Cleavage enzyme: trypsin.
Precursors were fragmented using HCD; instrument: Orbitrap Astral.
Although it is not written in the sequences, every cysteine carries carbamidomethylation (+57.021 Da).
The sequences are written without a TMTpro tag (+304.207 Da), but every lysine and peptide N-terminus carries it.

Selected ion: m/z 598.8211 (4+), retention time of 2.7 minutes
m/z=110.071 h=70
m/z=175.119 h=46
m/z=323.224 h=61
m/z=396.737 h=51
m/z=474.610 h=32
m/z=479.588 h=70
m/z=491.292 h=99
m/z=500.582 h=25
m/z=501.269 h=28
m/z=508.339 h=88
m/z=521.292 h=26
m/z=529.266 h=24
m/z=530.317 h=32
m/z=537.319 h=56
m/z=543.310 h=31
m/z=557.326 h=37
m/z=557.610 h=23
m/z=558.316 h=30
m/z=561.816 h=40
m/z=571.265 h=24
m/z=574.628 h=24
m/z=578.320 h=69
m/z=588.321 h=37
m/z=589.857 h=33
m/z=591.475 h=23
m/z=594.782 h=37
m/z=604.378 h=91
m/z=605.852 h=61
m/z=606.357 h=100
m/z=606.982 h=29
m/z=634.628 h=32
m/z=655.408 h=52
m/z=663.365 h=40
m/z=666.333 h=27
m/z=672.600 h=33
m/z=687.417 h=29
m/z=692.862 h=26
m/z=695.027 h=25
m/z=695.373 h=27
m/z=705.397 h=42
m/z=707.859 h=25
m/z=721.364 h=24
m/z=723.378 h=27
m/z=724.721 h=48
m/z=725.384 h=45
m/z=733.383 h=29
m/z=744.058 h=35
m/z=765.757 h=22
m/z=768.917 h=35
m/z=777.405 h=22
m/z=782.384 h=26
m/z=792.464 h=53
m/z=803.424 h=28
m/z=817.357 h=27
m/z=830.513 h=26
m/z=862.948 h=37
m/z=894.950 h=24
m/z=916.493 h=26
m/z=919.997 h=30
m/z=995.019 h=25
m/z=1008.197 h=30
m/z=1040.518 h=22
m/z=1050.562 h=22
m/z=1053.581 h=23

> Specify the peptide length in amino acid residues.
Number of residues: 15.

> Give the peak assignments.
imm H	110.071
b1	491.292
y2	508.339
y7^2+	537.319
b2	604.378
y8^2+	605.852
y9^2+	663.365
b3-18	687.417
b4	792.464
y5	830.513
y13-64^2+	862.948
y13^2+	894.950

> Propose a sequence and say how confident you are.
WLTSM(+15.99)QDHSRPPQGK - firm

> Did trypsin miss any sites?
No, none.

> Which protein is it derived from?
Gem-associated protein 5 (GEMIN5, Q8TEQ6), residues 710 to 724.

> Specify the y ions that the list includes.
y2, y5, y7, y8, y9 and y13.

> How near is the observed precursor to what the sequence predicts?
The calculated m/z is 598.8226, so the error is -2.6 ppm.